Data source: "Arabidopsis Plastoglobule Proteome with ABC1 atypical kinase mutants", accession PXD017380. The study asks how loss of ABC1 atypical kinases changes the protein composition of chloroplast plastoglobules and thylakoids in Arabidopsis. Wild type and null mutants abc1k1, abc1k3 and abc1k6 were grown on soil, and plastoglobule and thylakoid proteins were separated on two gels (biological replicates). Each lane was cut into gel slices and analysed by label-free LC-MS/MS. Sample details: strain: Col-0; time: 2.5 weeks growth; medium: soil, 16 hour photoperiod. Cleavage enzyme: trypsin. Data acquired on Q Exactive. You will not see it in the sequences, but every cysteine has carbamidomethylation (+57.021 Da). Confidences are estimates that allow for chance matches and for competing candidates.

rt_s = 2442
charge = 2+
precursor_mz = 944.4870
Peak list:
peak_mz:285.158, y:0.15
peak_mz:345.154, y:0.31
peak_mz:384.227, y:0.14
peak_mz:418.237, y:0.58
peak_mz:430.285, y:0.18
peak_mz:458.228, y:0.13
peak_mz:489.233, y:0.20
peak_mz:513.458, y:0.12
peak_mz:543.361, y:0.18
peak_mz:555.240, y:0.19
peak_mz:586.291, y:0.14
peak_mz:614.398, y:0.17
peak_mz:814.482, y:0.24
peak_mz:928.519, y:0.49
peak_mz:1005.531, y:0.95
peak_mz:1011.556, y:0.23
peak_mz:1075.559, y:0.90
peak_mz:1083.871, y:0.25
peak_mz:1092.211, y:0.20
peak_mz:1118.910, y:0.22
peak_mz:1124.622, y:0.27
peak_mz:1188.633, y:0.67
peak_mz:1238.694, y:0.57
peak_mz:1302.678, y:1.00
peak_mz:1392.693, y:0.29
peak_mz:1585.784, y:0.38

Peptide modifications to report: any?
Yes, specifically oxidation on M9.

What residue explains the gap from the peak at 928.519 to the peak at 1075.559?
A residue mass of 147.035, that of methionine (M) with oxidation, matches the observed gap of 147.040.

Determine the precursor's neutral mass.
Taking the proton mass 1.00728 off the m/z and then multiplying by 2 gives 1886.959 Da.

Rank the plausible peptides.
- TGADLQNLM[+15.9949]NEAAILAAR [99%]

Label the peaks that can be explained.
1302.678 is y12, 1075.559 is y10, 1188.633 is y11, 1238.694 is y12-CH4SO, 928.519 is y9, 814.482 is y8, 1011.556 is y10-CH4SO, 430.285 is y4, 543.361 is y5, 614.398 is y6, 586.291 is b6, 458.228 is b5

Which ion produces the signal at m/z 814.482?
The peak at m/z 814.482 belongs to y8, i.e. the last 8 residues (EAAILAAR), charge 1+.